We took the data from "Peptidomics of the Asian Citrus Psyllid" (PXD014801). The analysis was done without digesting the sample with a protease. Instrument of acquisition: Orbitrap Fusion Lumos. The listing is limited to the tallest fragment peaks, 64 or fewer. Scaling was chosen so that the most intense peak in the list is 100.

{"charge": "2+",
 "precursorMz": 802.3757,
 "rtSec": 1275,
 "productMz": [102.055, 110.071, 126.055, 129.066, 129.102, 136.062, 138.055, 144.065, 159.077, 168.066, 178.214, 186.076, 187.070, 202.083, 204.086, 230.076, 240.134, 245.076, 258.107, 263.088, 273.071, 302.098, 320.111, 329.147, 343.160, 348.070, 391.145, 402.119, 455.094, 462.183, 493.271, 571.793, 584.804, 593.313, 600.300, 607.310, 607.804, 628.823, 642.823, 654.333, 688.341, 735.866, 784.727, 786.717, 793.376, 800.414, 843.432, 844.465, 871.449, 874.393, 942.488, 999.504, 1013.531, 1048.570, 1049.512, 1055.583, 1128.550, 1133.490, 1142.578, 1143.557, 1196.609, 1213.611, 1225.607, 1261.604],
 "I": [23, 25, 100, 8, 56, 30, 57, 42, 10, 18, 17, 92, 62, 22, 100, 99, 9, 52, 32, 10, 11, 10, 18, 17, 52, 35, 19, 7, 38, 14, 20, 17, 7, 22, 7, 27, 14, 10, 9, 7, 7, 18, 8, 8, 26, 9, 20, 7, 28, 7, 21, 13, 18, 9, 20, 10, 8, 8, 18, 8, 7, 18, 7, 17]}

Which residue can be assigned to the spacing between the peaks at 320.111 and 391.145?
Between the peaks lies a gap of 71.034, matching alanine (A), for which the residue mass is 71.037.

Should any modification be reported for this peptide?
No, nothing to report.

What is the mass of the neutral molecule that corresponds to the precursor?
The neutral mass is 1602.737 Da, from (m/z − 1.00728) × 2.

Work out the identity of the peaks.
263.088: y2; 320.111: y3; 391.145: y4; 462.183: y5; 1133.490: y11; 1261.604: y12; 230.076: b2; 343.160: b3; 843.432: b7; 1013.531: b9; 1142.578: b10; 571.793: b10++; 1213.611: b11; 607.310: b11++; 642.823: b12++; 735.866: b14++; 245.076: y2-H2O; 302.098: y3-H2O; 202.083: a2; 793.376: precursor-H2O++; 258.107: int. AGE; 329.147: int. EAAG; 102.055: immonium E

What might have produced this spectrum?
NDIKKEDGLEAAGED 99%

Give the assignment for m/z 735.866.
The m/z 735.866 peak is b14++, meaning the first 14 residues (NDIKKEDGLEAAGE), charge 2+.

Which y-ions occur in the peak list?
y2, y3, y4, y5, y11 and y12.